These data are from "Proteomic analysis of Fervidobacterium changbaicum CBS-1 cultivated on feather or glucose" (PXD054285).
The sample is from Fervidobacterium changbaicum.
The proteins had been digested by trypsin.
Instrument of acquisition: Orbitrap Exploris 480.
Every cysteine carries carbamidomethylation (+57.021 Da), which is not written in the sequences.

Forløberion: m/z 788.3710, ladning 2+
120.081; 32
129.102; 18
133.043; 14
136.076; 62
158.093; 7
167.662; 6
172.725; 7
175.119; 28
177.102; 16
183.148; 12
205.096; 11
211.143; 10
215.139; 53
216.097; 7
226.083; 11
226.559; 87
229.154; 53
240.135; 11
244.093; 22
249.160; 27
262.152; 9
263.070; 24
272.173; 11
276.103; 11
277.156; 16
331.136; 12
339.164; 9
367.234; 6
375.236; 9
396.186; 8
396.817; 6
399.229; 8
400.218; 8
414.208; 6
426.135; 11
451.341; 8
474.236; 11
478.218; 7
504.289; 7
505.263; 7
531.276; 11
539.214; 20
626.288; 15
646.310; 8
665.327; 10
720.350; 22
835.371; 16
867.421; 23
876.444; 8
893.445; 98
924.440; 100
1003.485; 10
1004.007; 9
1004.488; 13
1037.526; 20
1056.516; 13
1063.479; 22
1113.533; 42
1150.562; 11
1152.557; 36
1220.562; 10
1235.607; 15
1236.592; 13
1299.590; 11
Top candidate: LYM[Oxidation]DIGFSEELSR
Confidence in the match: very strong
Modified residues: oxidation on M3
Formula: C69H106N16O24S
Calculated mass: 1574.7287 Da
Mass error: -0.8 ppm
Explained intensity: 35%
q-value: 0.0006
Identified fragments: 175.119 -> y1; 262.152 -> y2; 375.236 -> y3; 720.350 -> y6; 867.421 -> y7; 924.440 -> y8; 1037.526 -> y9; 1152.557 -> y10; 1299.590 -> y11; 277.156 -> b2; 539.214 -> b4; 158.093 -> y1-NH3; 249.160 -> a2; 426.135 -> int(YM[Oxidation]D); 120.081 -> F immonium; 136.076 -> Y immonium